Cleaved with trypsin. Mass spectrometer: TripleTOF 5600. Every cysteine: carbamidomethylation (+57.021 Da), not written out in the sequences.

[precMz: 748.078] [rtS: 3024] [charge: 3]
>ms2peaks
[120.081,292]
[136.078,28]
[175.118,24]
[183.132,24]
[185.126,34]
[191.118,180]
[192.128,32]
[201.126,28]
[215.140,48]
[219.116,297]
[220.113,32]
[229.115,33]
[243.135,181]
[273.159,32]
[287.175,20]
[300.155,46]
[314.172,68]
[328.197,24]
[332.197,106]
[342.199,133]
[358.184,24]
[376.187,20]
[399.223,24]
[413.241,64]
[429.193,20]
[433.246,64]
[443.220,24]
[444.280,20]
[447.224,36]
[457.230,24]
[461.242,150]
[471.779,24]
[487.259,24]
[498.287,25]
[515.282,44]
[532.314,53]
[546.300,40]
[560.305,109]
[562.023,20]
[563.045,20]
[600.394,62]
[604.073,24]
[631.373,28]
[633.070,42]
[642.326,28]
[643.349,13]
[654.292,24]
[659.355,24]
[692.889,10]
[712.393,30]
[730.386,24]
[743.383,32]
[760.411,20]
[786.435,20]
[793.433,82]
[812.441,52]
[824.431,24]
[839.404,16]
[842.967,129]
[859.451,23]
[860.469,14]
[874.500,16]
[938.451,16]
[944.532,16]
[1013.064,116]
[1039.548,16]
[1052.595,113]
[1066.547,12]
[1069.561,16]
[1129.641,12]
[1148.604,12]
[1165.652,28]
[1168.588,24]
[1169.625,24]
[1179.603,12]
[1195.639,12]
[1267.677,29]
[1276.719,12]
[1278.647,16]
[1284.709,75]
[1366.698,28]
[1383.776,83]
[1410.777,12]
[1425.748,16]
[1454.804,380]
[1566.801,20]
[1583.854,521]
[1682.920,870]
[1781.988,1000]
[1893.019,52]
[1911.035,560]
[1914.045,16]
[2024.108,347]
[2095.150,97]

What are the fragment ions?
175.12 y1 +R, 600.39 y5, 471.78 y9^2, 1284.71 y12 +VNE, 1383.78 y13 +V, 1454.80 y14 +A, 1583.85 y15 +E, 1682.92 y16 +V, 1781.99 y17 +V, 1911.04 y18 +E, 2024.11 y19 +L, 2095.15 y20 +A, 219.12 b2 +FA, 332.20 b3 +L, 461.24 b4 +E, 560.31 b5 +V, 859.45 b8 +VEA, 328.20 y3-17, 812.44 y8-17, 1168.59 y11-17, 1267.68 y12-17, 1566.80 y15-17, 1893.02 y18-18, 1039.55 y20-17^2, 443.22 b4-18, 191.12 a2, 433.25 a4, 532.31 a5, 215.14 int LE-28, 243.14 int LE, 300.16 int VEA, 314.17 int ALE, 399.22 int VVEA, 413.24 int ALEV, 457.23 int EVVE, 120.08 imm F

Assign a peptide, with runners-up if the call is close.
FALEVVEAVVNEIGGDRVGIR (firm)